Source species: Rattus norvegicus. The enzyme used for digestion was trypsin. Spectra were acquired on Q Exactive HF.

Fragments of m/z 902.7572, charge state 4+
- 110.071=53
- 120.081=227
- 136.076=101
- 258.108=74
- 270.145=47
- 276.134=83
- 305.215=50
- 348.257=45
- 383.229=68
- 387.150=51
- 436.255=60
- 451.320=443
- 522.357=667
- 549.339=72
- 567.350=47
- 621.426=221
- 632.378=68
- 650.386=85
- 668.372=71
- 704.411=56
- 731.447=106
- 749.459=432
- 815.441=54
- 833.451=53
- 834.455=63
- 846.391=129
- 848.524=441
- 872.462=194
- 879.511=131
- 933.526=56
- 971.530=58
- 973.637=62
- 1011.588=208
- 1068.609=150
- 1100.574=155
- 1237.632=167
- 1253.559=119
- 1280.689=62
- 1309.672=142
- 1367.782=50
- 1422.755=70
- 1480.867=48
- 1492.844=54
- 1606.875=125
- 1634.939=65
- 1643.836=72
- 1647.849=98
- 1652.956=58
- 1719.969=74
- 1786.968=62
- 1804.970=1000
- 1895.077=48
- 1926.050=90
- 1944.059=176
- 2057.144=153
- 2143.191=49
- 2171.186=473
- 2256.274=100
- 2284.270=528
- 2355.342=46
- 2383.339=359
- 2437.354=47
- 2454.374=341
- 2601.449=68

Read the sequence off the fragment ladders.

Precursor m/z 902.7572, charge 4+, neutral mass 3607.000 Da.

y ladder (C-terminus first), start = water + proton (19.018):
y1 451.320: +432.302 = K(+304.21)
y2 522.357: +71.037 = A
y3 621.426: +99.069 = V
y5 879.511: +258.085 = maybe E + E
From the last y ion to the whole peptide (MH+): 2728.50 = a gap of unknown composition

b-ion ladder, read starting at the N-terminus, from a single proton (1.007):
b1 436.255: +435.248 = M with the terminal +304.21
b2 549.339: +113.084 = L/I
b3 650.386: +101.047 = T
b4 749.459: +99.073 = V
b5 848.524: +99.065 = V
b6 1011.588: +163.064 = Y
b7 1068.609: +57.021 = G
b9 1280.689: +212.080 = a gap, perhaps D + P
b11 1492.844: +212.155 = a gap, perhaps L/I + V
b12 1606.875: +114.031 = N
b13 1719.969: +113.094 = L/I
b15 1944.059: +224.090 = a gap, perhaps H + S
b16 2057.144: +113.085 = L/I
b17 2171.186: +114.042 = N
b18 2284.270: +113.084 = L/I
b19 2383.339: +99.069 = V
b20 2454.374: +71.035 = A
b21 2601.449: +147.075 = F

Joining the ladders at b 2601.449 and y 879.511: 128.05 = Q

What the steps support is [TMTpro]-MLTVVYG<212.080><212.155>NL<224.090>LNLVAFQ<258.085>VAK[TMTpro]; they leave the rest open. L = Leu or Ile.

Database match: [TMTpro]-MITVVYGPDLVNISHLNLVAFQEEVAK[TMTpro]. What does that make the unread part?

212.080: PD, 212.080 by calculation
212.155: LV, 212.152 by calculation
224.090: SH, 224.091 by calculation
258.085: EE, 258.085 by calculation
The peptide's calculated mass is 3606.998 Da.

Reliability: very strong
Peak annotations:
imm H	110.071
imm F	120.081
imm Y	136.076
int QE	258.108
int FQ	276.134
whole tag	305.215
int QEE	387.150
b1	436.255
y1	451.320
y2	522.357
b2	549.339
y3	621.426
b3-H2O	632.378
b3	650.386
b4-H2O	731.447
b4	749.459
b5	848.524
y5	879.511
b6	1011.588
b7	1068.609
b9	1280.689
b11	1492.844
b12	1606.875
b13	1719.969
b15-H2O	1926.050
b15	1944.059
b16	2057.144
a17	2143.191
b17	2171.186
a18	2256.274
b18	2284.270
a19	2355.342
b19	2383.339
b20-NH3	2437.354
b20	2454.374
b21	2601.449